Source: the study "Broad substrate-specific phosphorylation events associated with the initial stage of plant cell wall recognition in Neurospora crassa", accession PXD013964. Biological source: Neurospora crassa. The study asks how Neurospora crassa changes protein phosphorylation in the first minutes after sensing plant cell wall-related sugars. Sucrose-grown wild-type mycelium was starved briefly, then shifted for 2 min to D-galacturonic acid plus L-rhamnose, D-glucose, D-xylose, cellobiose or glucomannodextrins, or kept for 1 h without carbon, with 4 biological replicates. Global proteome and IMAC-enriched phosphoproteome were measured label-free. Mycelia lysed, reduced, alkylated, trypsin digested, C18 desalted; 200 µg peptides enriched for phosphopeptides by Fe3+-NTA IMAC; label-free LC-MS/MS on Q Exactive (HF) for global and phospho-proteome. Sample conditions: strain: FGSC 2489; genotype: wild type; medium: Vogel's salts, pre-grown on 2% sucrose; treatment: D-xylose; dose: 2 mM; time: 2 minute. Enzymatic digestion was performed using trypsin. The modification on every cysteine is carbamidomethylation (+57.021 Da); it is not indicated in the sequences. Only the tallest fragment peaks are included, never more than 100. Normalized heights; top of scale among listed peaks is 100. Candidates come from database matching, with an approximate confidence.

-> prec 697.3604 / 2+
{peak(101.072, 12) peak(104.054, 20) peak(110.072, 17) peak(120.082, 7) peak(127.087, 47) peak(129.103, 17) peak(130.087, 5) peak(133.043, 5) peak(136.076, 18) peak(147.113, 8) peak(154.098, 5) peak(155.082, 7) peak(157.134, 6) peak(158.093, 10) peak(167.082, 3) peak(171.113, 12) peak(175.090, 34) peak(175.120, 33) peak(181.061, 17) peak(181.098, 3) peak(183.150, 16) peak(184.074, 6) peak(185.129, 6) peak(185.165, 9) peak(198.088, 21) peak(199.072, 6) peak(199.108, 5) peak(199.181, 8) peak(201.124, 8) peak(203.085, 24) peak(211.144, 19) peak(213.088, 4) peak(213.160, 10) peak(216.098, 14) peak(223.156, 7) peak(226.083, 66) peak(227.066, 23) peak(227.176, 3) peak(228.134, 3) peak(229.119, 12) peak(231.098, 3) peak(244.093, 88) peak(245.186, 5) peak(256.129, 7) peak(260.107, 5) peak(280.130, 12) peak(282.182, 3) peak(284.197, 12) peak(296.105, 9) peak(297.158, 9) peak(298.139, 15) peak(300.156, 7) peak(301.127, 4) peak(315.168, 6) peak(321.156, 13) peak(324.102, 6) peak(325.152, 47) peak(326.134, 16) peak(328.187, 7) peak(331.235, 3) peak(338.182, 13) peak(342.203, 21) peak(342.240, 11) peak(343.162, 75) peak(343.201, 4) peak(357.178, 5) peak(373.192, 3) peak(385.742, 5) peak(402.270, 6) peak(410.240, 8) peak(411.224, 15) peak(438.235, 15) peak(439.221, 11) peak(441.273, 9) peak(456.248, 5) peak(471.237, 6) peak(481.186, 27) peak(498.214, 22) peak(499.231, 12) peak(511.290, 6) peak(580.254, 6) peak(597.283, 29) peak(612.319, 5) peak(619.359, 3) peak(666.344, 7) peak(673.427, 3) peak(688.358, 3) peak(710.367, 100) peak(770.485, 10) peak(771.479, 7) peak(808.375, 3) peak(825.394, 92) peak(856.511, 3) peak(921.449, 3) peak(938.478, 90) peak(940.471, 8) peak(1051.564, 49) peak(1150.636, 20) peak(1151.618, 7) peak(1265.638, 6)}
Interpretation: QDVIIDLVCYR
Chance of being right: 0.99
Other contenders: none
Elemental formula: C61H100N16O19S
Calculated monoisotopic mass: 1392.7071 Da
Precursor mass error: -0.6 ppm
Matched intensity: 66%
Backbone bonds with an ion: 9 of 10
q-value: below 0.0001
Taxon: Neurospora crassa
Precursor neutral mass: 1392.706 Da
Stretches of unproven order: Q1-D2
Marked peaks: 101.072 is a1+, 133.043 is Imm-C(cam), 136.076 is Imm-Y, 158.093 is y1-NH3+, 175.120 is y1+, 185.165 is VI-CO internal, 199.181 is II-CO internal, 201.124 is ID-CO internal, 213.160 is VI internal, 216.098 is a2+, 226.083 is b2-H2O+, 227.066 is b2-NH3+, 227.176 is II internal, 229.119 is ID internal, 244.093 is b2+, 260.107 is VC internal, 296.105 is CY-CO internal, 315.168 is a3+, 321.156 is y2-NH3+, 324.102 is CY internal, 325.152 is b3-H2O+, 326.134 is b3-NH3+, 328.187 is DVI internal, 338.182 is y2+, 342.203 is IID internal, 343.162 is b3+, 373.192 is LVC internal, 438.235 is b4-H2O+, 439.221 is b4-NH3+, 441.273 is DVII internal, 456.248 is b4+, 481.186 is y3-NH3+, 498.214 is y3+, 580.254 is y4-NH3+, 597.283 is y4+, 666.344 is b6-H2O+, 688.358 is parent-H2O++, 710.367 is y5+, 808.375 is y6-NH3+, 825.394 is y6+, 921.449 is y7-NH3+, 938.478 is y7+, 1051.564 is y8+, 1150.636 is y9+